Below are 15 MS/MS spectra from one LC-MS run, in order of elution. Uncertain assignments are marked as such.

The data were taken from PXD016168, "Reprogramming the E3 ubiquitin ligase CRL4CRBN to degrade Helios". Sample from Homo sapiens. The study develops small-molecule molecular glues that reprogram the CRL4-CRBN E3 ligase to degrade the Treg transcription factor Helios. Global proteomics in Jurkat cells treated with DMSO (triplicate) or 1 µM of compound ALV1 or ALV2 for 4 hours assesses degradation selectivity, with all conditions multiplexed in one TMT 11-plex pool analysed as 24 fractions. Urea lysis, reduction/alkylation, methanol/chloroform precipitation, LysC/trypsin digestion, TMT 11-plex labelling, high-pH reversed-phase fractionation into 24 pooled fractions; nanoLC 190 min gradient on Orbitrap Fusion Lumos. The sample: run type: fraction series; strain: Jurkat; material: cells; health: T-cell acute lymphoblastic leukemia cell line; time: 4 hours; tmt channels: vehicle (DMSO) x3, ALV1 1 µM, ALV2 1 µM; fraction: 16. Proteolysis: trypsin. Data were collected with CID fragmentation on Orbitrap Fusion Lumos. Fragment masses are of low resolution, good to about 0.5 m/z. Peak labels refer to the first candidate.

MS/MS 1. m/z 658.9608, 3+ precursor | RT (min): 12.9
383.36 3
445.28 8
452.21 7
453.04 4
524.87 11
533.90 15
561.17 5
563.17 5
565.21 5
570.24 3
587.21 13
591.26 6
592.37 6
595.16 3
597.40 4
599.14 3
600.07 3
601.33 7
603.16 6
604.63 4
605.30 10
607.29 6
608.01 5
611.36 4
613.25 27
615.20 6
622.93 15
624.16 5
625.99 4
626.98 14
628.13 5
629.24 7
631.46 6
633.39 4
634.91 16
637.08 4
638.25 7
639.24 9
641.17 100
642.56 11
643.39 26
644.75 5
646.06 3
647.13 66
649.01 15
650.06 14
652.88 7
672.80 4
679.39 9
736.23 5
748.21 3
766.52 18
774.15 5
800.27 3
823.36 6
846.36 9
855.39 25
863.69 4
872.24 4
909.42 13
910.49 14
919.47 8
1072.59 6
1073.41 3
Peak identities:
592.37 y3
679.39 y4
766.52 y5
533.90 y7²⁺
774.15 y11²⁺
855.39 y12²⁺
919.47 y13²⁺
909.42 b7
1072.59 b8
605.30 b9²⁺
649.01 b10²⁺
524.87 y7-H2O²⁺
910.49 y13-H2O²⁺
613.25 b5-H2O
1073.41 b8 13C
Rank 1: HQYSDYDYHSSSEK(+229.16) [99%]
Share of listed intensity explained: 28% | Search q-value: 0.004 | Observed mass: 1973.861 Da

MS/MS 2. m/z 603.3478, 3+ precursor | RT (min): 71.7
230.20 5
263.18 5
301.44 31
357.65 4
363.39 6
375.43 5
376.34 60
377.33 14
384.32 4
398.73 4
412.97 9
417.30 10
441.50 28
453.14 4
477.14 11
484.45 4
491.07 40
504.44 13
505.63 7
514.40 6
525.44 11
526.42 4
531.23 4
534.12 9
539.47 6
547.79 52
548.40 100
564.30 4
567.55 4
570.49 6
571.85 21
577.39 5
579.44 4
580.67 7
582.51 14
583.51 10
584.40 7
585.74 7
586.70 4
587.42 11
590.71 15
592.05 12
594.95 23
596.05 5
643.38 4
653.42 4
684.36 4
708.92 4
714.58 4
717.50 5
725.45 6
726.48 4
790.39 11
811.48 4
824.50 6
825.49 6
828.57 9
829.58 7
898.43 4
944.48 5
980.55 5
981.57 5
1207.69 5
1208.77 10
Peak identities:
376.34 y1
504.44 y2
714.58 y4
828.57 y5
525.44 b3
725.45 b5
363.39 b5²⁺
824.50 b6
412.97 b6²⁺
441.50 b7²⁺
980.55 b8
491.07 b8²⁺
547.79 b9²⁺
1207.69 b10
301.44 b1 or y3²⁺
377.33 y1 13C
526.42 b3 13C
Rank 1: (+229.16)-AHSS(-18.01)MVGVNLPQK(+229.16) [75%] / (+229.16)-AHS(-18.01)SMVGVNLPQK(+229.16) [10%]
Observed mass: 1807.022 Da

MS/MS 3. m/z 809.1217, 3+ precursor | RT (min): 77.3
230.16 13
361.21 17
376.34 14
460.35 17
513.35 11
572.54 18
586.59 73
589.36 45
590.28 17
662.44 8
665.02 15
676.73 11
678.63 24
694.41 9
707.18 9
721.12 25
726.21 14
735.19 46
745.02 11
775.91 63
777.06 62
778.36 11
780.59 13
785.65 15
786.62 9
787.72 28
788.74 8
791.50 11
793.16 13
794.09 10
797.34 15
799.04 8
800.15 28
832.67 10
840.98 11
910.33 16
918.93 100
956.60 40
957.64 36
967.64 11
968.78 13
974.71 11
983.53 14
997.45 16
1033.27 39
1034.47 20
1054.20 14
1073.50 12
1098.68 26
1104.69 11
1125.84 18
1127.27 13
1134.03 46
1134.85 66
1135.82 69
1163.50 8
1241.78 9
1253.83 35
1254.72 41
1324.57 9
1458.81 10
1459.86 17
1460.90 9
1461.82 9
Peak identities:
956.60 y9
1253.83 y12
918.93 y15²⁺
983.53 y16²⁺
361.21 b1
460.35 b2
589.36 b3
586.59 b6²⁺
678.63 b8²⁺
735.19 b9²⁺
840.98 b11²⁺
968.78 b13²⁺
997.45 b14²⁺
1125.84 b17²⁺
726.21 b9-H2O²⁺
590.28 b3 13C
Rank 1: (+229.16)-MVEPQK(+229.16)PSLPNQQGIGSR with an M+1 precursor [50%] / (+229.16)-MVEPQK(+229.16)PSLPN(+0.98)QQGIGSR [40%] / (+229.16)-MVEPQ(+0.98)K(+229.16)PSLPNQQGIGSR [5%]
Observed mass: 2424.343 Da (M+1 peak)

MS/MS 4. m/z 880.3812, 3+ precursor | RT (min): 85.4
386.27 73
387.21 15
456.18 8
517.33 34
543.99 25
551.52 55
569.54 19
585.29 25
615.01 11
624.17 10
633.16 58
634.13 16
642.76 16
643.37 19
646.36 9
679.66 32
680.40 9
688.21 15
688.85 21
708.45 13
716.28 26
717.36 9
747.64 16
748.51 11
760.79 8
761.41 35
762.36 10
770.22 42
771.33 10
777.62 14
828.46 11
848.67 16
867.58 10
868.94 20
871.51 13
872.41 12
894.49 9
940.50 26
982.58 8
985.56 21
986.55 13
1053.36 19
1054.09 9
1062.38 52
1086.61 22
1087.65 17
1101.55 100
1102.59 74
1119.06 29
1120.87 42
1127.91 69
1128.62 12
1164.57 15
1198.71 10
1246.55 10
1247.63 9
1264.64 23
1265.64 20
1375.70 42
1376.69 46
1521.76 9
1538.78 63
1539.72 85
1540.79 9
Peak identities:
386.27 y3
517.33 y4
646.36 y5
761.41 y6
1101.55 y9
551.52 y9²⁺
1264.64 y10
633.16 y10²⁺
777.62 y12²⁺
708.45 b4
871.51 b5
985.56 b6
1086.61 b7
543.99 b7²⁺
1375.70 b9
1538.78 b10
770.22 b10²⁺
1062.38 b15²⁺
1127.91 b16²⁺
679.66 b9-H2O²⁺
1521.76 b10-NH3
1246.55 b8 or y10-H2O
387.21 y3 13C
762.36 y6 13C
986.55 b6 13C
1087.65 b7 13C
1102.59 y9 13C
1265.64 y10 13C
Rank 1: (+229.16)-SLDYYNTC(+57.02)EYPNEDEMPNR [99%]
Share of listed intensity explained: 60% | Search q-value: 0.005 | Observed mass: 2638.122 Da

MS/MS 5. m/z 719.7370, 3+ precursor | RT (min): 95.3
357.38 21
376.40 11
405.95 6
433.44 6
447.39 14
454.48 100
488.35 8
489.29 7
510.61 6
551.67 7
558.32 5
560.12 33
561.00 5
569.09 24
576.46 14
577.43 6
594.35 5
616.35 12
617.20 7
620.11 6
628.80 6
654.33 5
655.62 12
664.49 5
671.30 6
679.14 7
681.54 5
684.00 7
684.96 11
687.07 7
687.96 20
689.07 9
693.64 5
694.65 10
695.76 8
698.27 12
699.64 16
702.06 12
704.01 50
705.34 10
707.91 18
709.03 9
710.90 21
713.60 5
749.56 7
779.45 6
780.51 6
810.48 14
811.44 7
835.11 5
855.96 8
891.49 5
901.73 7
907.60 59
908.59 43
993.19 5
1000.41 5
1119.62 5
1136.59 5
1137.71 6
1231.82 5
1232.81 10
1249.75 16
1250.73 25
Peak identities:
376.40 y1
447.39 y2
576.46 y3
357.38 y4²⁺
810.48 y5
405.95 y5²⁺
779.45 b4
1136.59 b7
569.09 b7²⁺
558.32 y3-H2O
1119.62 b7-NH3
560.12 b7-H2O²⁺
454.48 y6²⁺ or b5²⁺
907.60 y6 or b5
1249.75 y9 or b8
577.43 y3 13C
811.44 y5 13C
Rank 1: (+229.16)-SLWYQQTLPPHEAK(+229.16) with an M+1 precursor [90%] / (+229.16)-SLWYQ(+0.98)QTLPPHEAK(+229.16) [10%]
Share of listed intensity explained: 42% | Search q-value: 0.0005 | Observed mass: 2156.189 Da (M+1 peak)

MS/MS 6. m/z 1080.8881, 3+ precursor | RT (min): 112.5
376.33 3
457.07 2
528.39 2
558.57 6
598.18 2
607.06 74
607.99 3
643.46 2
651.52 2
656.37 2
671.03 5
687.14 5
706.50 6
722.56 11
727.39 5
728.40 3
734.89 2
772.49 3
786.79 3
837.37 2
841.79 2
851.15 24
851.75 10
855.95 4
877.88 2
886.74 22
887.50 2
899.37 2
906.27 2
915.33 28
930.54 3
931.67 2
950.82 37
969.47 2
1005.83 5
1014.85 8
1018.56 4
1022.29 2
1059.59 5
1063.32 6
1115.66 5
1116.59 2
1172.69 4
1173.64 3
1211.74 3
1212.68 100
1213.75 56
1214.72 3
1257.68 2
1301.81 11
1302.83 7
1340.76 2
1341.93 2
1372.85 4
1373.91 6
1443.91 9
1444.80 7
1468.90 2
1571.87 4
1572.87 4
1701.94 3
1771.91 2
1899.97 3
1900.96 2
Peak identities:
376.33 y1
706.50 y4
1018.56 y7
1115.66 y8
558.57 y8²⁺
1212.68 y9
607.06 y9²⁺
1340.76 y10
671.03 y10²⁺
1468.90 y12
643.46 b4
772.49 b5
930.54 b7
1059.59 b8
1172.69 b9
1301.81 b10
1372.85 b11
1443.91 b12
722.56 b12²⁺
1571.87 b13
851.15 b14²⁺
1771.91 b15
886.74 b15²⁺
915.33 b16²⁺
1899.97 b17
950.82 b17²⁺
1063.32 b19²⁺
931.67 b7 13C
1116.59 y8 13C
1173.64 b9 13C
1213.75 y9 13C
1302.83 b10 13C
1341.93 y10 13C
1444.80 b12 13C
1572.87 b13 13C
1900.96 b17 13C
Rank 1: (+229.16)-QATLESAELEAAQEAGAQPPPSQSQDK(+229.16) with an M+1 precursor [98%]
Share of listed intensity explained: 84% | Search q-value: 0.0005 | Observed mass: 3239.642 Da (M+1 peak)

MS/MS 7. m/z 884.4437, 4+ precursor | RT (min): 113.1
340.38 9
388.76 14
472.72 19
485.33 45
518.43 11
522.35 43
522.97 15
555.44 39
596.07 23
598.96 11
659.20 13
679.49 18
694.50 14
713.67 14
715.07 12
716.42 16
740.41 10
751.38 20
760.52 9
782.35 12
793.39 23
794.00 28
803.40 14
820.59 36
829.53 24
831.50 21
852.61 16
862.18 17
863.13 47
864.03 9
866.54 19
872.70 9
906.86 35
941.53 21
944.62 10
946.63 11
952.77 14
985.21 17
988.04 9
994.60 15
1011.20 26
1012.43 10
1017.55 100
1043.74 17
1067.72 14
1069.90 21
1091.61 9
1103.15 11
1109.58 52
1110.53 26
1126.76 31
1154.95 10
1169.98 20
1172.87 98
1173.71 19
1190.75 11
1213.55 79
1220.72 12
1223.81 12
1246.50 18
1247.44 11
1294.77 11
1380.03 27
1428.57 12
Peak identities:
740.41 y6
941.53 y9
1109.58 y11
555.44 y11²⁺
598.96 y12²⁺
862.18 y18²⁺
1172.87 y24²⁺
782.35 y24³⁺
1246.50 y25²⁺
1380.03 y28²⁺
1428.57 y29²⁺
952.77 y29³⁺
985.21 y30³⁺
1017.55 y31³⁺
485.33 b3
679.49 b5
944.62 b8
1043.74 b9
522.35 b9²⁺
1190.75 b10
906.86 b16²⁺
1069.90 b20²⁺
1169.98 b22²⁺
1213.55 b23²⁺
1091.61 y11-H2O
1110.53 y11 13C
Rank 1: (+229.16)-SPAPPPPAVFPAARPEPGDGLSSPAGGSYETGDR with an M+1 precursor [90%]
Share of listed intensity explained: 55% | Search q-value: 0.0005 | Observed mass: 3533.746 Da (M+1 peak)

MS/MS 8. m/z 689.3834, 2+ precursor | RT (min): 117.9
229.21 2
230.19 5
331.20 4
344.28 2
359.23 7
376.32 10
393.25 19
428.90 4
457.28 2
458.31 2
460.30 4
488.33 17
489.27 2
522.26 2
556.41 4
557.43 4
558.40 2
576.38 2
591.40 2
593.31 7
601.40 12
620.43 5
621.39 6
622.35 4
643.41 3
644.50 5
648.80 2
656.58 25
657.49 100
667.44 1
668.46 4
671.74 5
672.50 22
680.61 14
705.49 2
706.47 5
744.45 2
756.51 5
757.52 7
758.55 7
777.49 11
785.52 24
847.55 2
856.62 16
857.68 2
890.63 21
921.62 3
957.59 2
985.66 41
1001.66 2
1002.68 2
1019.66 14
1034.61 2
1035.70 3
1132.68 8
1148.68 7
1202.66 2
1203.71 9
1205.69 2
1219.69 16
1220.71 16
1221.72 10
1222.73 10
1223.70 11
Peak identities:
393.25 y3
593.31 y5
706.47 y6
777.49 y7
890.63 y8
1019.66 y9
359.23 b1
488.33 b2
601.40 b3
672.50 b4
785.52 b5
856.62 b6
985.66 b7
1132.68 b8
1203.71 b9
376.32 y3-NH3
576.38 y5-NH3
1001.66 y9-H2O
331.20 a1
460.30 a2
644.50 a4
757.52 a5
680.61 p-H2O²⁺
489.27 b2 13C
857.68 b6 13C
Rank 1: (+229.16)-EQ(+0.98)LAIAEFAR [99%]
Share of listed intensity explained: 50% | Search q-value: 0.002 | Observed mass: 1376.752 Da

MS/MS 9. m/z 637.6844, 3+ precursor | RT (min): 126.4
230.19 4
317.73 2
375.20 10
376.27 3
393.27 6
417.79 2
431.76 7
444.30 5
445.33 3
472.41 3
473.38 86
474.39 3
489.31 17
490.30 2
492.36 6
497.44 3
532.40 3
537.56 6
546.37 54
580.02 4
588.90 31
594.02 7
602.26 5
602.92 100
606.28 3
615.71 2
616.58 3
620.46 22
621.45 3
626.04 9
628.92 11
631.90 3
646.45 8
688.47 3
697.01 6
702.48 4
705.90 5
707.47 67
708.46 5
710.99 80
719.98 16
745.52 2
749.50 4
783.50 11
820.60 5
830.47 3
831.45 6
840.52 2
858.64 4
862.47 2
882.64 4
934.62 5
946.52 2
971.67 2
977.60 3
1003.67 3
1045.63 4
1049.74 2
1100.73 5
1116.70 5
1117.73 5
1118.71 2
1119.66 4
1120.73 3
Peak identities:
473.38 y2
620.46 y3
707.47 y4
820.60 y5
934.62 y6
1049.74 y7
497.44 b3
317.73 b4²⁺
749.50 b5
375.20 b5²⁺
862.47 b6
431.76 b6²⁺
977.60 b7
489.31 b7²⁺
546.37 b8²⁺
602.92 b9²⁺
646.45 b10²⁺
719.98 b11²⁺
710.99 b11-H2O²⁺
474.39 y2 13C
621.45 y3 13C
708.46 y4 13C
Rank 1: (+229.16)-N(-17.03)GIHDLDNISFPK(+229.16) [70%]
Observed mass: 1910.031 Da

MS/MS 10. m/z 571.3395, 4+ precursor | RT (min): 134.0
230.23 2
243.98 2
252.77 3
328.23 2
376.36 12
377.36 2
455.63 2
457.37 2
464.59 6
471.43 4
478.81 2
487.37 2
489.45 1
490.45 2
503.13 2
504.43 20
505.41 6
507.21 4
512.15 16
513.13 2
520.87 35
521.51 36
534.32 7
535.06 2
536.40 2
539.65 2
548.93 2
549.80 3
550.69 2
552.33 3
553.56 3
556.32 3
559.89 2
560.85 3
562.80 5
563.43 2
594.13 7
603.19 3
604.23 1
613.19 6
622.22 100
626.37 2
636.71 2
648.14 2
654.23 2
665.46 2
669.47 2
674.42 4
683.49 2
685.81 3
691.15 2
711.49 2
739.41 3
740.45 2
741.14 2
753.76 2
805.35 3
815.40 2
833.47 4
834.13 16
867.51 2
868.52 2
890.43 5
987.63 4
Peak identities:
376.36 y1
504.43 y2
674.42 y4
622.22 y9²⁺
683.49 b6
520.87 b7²⁺
487.37 y2-NH3
552.33 b5-H2O
665.46 b6-H2O
512.15 b7-H2O²⁺
377.36 y1 13C
505.41 y2 13C
Rank 1: EVIDLLK(+229.16)PDQVEGIQK(+229.16) [99%]
Share of listed intensity explained: 52% | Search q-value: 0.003 | Observed mass: 2281.329 Da

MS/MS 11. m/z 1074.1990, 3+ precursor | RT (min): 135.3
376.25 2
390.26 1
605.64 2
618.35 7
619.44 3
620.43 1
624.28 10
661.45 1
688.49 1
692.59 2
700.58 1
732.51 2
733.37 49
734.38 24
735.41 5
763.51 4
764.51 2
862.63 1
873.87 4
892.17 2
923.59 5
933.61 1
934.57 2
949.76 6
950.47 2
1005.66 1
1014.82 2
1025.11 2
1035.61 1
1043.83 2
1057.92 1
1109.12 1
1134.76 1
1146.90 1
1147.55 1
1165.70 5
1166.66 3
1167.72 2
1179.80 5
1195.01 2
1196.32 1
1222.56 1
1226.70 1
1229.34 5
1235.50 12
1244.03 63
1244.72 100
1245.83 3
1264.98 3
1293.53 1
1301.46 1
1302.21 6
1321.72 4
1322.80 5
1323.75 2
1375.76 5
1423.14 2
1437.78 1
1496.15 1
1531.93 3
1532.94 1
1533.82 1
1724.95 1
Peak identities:
763.51 y6
1321.72 y12
1244.03 y22²⁺
618.35 b3
733.37 b4
949.76 b14²⁺
1235.50 y22-NH3²⁺
619.44 b3 13C
734.38 b4 13C
764.51 y6 13C
Rank 1: (+229.16)-C(+57.02)LDDPPAQIREEEDEMGAAVASGTAK(+229.16) with an M+2 precursor [95%]
Share of listed intensity explained: 44% | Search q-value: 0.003 | Observed mass: 3219.575 Da (M+2 peak)

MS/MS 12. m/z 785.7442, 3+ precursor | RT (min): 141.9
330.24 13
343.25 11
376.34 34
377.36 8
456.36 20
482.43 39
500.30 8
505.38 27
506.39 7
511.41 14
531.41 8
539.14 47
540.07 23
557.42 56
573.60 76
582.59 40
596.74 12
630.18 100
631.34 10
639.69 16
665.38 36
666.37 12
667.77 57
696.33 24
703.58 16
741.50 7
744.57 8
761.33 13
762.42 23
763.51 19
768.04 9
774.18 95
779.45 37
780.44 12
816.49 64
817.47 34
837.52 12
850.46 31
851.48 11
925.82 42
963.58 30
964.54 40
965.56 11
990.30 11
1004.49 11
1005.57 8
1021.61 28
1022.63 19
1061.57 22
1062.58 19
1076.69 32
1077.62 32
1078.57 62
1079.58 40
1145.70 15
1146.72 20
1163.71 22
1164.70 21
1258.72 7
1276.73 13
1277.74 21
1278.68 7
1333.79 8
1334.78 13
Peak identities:
376.34 y1
505.38 y2
665.38 y3
779.45 y4
850.46 y5
964.54 y6
1021.61 y7
511.41 y7²⁺
1078.57 y8
596.74 y9²⁺
816.49 b5
963.58 b6
1076.69 b7
1163.71 b8
582.59 b8²⁺
1276.73 b9
1333.79 b10
667.77 b10²⁺
925.82 b15²⁺
762.42 y4-NH3
1004.49 y7-NH3
1061.57 y8-NH3
1145.70 b8-H2O
573.60 b8-H2O²⁺
1258.72 b9-H2O
630.18 b9-H2O²⁺
696.33 y11²⁺ or b11²⁺
990.30 b16²⁺ or y16-NH3²⁺
377.36 y1 13C
506.39 y2 13C
666.37 y3 13C
780.44 y4 13C
817.47 b5 13C
851.48 y5 13C
965.56 y6 13C
1005.57 y7-NH3 13C
1022.63 y7 13C
1079.58 y8 13C
Rank 1: (+229.16)-EENTIFLSLGGNANC(+57.02)EK(+229.16) with an M+1 precursor [98%]
Share of listed intensity explained: 66% | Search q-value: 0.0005 | Observed mass: 2354.211 Da (M+1 peak)

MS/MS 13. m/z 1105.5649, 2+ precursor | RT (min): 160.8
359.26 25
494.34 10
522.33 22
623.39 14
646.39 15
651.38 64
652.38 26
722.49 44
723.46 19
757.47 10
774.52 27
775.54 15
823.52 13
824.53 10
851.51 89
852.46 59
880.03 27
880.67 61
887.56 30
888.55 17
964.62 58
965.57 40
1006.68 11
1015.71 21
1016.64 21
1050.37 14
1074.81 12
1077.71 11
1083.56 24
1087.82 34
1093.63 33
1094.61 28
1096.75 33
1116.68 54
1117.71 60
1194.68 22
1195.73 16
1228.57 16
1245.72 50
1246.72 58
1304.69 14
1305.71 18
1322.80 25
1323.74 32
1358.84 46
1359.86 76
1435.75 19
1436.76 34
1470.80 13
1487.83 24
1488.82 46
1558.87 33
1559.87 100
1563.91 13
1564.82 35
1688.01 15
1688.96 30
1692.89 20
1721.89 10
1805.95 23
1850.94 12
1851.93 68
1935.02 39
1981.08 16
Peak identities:
646.39 y5
774.52 y6
887.56 y7
1015.71 y8
1116.68 y9
1245.72 y10
1358.84 y11
1487.83 y12
1558.87 y13
1688.01 y14
1850.94 y15
359.26 b1
522.33 b2
651.38 b3
722.49 b4
851.51 b5
964.62 b6
1093.63 b7
1194.68 b8
1322.80 b9
1435.75 b10
1563.91 b11
757.47 y6-NH3
1470.80 y12-NH3
1304.69 b9-H2O
1305.71 b9-NH3
494.34 a2
623.39 a3
823.52 a5
652.38 b3 13C
723.46 b4 13C
775.54 y6 13C
852.46 b5 13C
888.55 y7 13C
965.57 b6 13C
1094.61 b7 13C
1195.73 b8 13C
Rank 1: (+229.16)-EYEAELETQLQQIETR with an M+1 precursor [80%] / (+229.16)-EYEAELETQLQ(+0.98)QIETR [10%]
Observed mass: 2209.115 Da (M+1 peak)

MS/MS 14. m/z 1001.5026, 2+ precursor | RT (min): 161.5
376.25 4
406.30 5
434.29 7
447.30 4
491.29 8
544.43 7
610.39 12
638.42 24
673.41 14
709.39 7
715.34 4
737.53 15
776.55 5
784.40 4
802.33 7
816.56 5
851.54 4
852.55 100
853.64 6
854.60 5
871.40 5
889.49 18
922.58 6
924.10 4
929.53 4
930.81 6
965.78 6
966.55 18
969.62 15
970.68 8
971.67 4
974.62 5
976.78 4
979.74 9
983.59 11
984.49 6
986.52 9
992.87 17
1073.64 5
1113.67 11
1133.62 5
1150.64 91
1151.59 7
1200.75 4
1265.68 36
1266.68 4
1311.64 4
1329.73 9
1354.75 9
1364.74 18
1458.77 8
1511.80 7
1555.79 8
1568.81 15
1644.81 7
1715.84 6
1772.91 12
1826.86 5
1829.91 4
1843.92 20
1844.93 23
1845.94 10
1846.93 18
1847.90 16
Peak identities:
376.25 y1
447.30 y2
544.43 y3
673.41 y4
889.49 y6
1150.64 y8
1265.68 y9
1364.74 y10
1511.80 y11
1568.81 y12
1715.84 y13
434.29 b2
491.29 b3
638.42 b4
737.53 b5
852.55 b6
1113.67 b8
1200.75 b9
1329.73 b10
1458.77 b11
1555.79 b12
784.40 y5-H2O
986.52 y7-NH3
1133.62 y8-NH3
1311.64 b10-H2O
406.30 a2
610.39 a4
992.87 p-H2O²⁺
853.64 b6 13C
1151.59 y8 13C
1266.68 y9 13C
Rank 1: (+229.16)-GFGFVDFNSEED(-18.01)AK(+229.16) [90%]
Share of listed intensity explained: 64% | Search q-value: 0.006 | Observed mass: 2000.991 Da

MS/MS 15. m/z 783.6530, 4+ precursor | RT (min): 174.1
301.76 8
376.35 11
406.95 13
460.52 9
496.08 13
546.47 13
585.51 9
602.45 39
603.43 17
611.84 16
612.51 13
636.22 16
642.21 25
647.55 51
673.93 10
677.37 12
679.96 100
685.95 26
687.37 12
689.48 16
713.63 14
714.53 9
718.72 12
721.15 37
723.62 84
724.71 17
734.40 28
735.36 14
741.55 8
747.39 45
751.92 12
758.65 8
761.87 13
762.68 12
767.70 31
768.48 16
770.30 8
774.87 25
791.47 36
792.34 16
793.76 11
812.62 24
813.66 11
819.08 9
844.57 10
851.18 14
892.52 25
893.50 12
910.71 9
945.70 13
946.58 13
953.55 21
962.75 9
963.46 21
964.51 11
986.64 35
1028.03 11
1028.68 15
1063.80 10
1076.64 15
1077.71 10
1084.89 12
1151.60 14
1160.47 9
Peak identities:
677.37 y6
734.40 y7
791.47 y8
892.52 y9
963.46 y10
1076.64 y11
689.48 y14²⁺
723.62 b5
460.52 b7²⁺
496.08 b8²⁺
546.47 b9²⁺
647.55 b11²⁺
721.15 b12²⁺
1084.89 b19²⁺
962.75 a8 or b17-H2O²⁺
724.71 b5 13C
735.36 y7 13C
792.34 y8 13C
893.50 y9 13C
964.51 y10 13C
1077.71 y11 13C
Rank 1: (+229.16)-AIHTAPVATMAFDPTSTLLATGGC(+57.02)DGAVR with an M+1 precursor [99%]
Share of listed intensity explained: 38% | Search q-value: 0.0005 | Observed mass: 3130.583 Da (M+1 peak)